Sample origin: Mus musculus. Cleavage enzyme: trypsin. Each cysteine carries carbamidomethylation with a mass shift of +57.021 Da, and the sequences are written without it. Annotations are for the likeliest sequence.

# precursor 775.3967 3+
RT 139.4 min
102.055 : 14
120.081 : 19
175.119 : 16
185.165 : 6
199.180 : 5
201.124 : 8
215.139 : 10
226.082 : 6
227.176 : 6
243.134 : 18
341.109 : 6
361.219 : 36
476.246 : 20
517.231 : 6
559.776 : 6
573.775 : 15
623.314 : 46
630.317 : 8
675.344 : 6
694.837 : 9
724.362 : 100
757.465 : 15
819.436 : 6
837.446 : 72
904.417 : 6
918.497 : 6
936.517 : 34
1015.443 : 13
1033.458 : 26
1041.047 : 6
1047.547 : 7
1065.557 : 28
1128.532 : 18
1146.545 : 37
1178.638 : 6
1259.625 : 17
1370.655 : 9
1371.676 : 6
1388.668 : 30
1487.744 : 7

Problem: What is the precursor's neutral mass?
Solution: By the relation M = (m/z − 1.00728) × 3, M is 2323.168 Da.

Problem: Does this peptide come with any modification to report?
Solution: None.

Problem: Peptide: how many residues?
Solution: Residues: 19.

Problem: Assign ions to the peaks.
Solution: a1 (102.055), F immonium (120.081), y1 (175.119), internal LL-CO (199.180), internal LT (215.139), b2-H2O (226.082), internal LL (227.176), internal IE (243.134), b3-H2O (341.109), y3 (361.219), y4 (476.246), b8 2+ (517.231), b9 2+ (573.775), y5 (623.314), b10 2+ (630.317), b11 2+ (694.837), y6 (724.362), y7-H2O (819.436), y7 (837.446), b7 (904.417), y8-H2O (918.497), y8 (936.517), b8-H2O (1015.443), b8 (1033.458), y17 2+ (1041.047), y9-H2O (1047.547), y9 (1065.557), b9-H2O (1128.532), b9 (1146.545), y10 (1178.638), b10 (1259.625), b11-H2O (1370.655), b11 (1388.668), b12 (1487.744)

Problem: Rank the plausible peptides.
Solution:
- ENDIERFELLEVLTFDSVR (very high, 99%)